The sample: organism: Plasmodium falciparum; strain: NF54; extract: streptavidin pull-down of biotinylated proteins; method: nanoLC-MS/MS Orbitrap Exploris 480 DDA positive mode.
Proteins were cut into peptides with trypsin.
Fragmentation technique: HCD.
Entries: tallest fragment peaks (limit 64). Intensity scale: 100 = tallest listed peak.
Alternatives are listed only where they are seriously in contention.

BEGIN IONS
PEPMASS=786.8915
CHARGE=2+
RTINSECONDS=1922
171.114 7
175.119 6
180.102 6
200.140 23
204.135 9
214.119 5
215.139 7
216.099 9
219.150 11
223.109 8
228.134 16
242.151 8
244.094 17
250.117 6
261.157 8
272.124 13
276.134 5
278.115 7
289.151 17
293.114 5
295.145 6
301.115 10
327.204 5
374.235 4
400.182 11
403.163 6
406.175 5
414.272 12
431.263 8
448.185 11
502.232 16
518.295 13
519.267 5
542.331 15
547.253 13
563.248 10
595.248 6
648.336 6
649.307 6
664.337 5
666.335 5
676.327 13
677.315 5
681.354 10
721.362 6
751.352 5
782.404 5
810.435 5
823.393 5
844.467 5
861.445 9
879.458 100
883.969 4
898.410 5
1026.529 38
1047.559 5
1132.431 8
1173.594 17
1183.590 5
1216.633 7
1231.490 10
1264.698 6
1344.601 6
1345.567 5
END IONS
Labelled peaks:
m/z 204.135: y2
m/z 431.263: y4
m/z 518.295: y5
m/z 681.354: y6
m/z 782.404: y7
m/z 879.458: y8
m/z 1026.529: y9
m/z 1173.594: y10
m/z 272.124: b3
m/z 400.182: b4
m/z 547.253: b5
m/z 664.337: y6-17
m/z 861.445: y8-18
m/z 301.115: internal GDQ
m/z 448.185: internal GDQF
m/z 563.248: internal PTYSN
m/z 676.327: internal PTYSNL
Suggested sequence: VGDQFFPTYSNLGK [0.99]
Calculated monoisotopic mass: 1571.7620 Da
Intensity explained: 45%
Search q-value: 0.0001
Precursor neutral mass: 1571.768 Da
Order not shown by the fragments: V1-D3, N11-L12, G13-K14